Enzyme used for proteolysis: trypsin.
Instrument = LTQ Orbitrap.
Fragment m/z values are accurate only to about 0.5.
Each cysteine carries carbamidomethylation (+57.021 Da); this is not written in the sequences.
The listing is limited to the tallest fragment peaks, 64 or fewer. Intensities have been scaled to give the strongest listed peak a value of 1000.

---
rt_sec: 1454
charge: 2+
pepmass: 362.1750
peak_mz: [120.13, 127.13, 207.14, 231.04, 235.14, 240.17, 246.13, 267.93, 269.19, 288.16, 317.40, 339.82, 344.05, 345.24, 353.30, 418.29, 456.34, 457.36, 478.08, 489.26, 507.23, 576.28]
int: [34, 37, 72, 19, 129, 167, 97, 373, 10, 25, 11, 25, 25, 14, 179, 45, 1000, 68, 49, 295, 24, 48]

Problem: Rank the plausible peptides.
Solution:
1. FSAGDAR | 99%

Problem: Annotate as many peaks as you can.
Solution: 207.14 = a2 | 235.14 = b2 | 246.13 = y2 | 288.16 = b3-H2O | 353.30 = precursor-H2O++ | 418.29 = y4 | 478.08 = b5 | 489.26 = y5 | 576.28 = y6

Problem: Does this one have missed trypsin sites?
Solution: Zero missed sites.